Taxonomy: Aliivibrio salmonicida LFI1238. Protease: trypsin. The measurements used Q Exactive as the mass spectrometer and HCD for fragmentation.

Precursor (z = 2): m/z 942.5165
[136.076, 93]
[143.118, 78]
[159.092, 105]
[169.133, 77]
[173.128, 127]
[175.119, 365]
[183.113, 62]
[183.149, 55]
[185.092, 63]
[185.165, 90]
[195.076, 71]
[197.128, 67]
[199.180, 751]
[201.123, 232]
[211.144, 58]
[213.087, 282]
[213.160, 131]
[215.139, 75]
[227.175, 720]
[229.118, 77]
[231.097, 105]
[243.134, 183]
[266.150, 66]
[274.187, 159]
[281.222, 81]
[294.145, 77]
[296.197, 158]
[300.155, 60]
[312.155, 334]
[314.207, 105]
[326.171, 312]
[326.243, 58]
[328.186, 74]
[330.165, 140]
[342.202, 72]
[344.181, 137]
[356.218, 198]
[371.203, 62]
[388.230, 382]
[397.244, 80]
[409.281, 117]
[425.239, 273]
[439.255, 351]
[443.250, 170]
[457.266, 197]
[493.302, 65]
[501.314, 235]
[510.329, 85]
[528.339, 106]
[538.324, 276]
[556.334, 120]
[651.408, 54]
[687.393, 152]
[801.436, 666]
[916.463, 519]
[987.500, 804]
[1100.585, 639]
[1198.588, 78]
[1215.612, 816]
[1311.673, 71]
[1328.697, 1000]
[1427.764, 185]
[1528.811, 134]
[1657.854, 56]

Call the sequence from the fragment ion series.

Precursor m/z = 942.5165, charge = 2+, neutral mass = 1883.018 Da.

Reading the y ions from the C-terminus, with water plus a proton (19.018) as the start:
y1 175.119: +156.101 = R
y2 274.187: +99.068 = V
y3 388.230: +114.043 = N
y4 501.314: +113.084 = L/I
y5 687.393: +186.079 = W
y6 801.436: +114.043 = N
y7 916.463: +115.027 = D
y8 987.500: +71.037 = A
y9 1100.585: +113.085 = L/I
y10 1215.612: +115.027 = D
y11 1328.697: +113.085 = L/I
y12 1427.764: +99.067 = V
y13 1528.811: +101.047 = T
y14 1657.854: +129.043 = E
Beyond the last y ion, up to the whole peptide (MH+): 226.17 = maybe L/I + L/I

b ladder, read from the N-terminal end, beginning with a proton (1.007):
b2 227.175: +226.168 = maybe L/I + L/I
b3 356.218: +129.043 = E
b4 457.266: +101.048 = T
b5 556.334: +99.068 = V

That gives <gap 226.168>ETVLDLADNWLNVR; these steps do not settle the rest. Any L could be I.

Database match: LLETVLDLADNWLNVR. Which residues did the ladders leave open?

226.168 Da is LL, whose residues add up to 226.168.
The peptide's calculated mass is 1883.015 Da.

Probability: 0.99
Assignments:
y11: 1328.697
y10: 1215.612
y8: 987.500
a2: 199.180
b2: 227.175
y6: 801.436
y9: 1100.585
y7: 916.463
y3: 388.230
y1: 175.119
b4-H2O: 439.255
internal-ETV-H2O: 312.155
internal-LET-H2O: 326.171
internal-ET-H2O: 213.087
b5-H2O: 538.324
y4: 501.314
internal-TV: 201.123
b3: 356.218
b4: 457.266
y12: 1427.764
internal-LE: 243.134
internal-LETV: 443.250
y2: 274.187
internal-TVL-H2O: 296.197
y5: 687.393
internal-ETV: 330.165
internal-LET: 344.181
y13: 1528.811
internal-VL: 213.160
internal-TV-CO: 173.128
b5: 556.334
a5: 528.339
internal-TVL: 314.207
imm. W: 159.092
internal-ET: 231.097
internal-VL-CO: 185.165
y10-NH3: 1198.588
internal-LD: 229.118
internal-LE-CO: 215.139
internal-VLD: 328.186
internal-LDL: 342.202
y11-NH3: 1311.673
y3-NH3: 371.203
internal-TV-H2O: 183.113
internal-DLA: 300.155
y14: 1657.854
b6-H2O: 651.408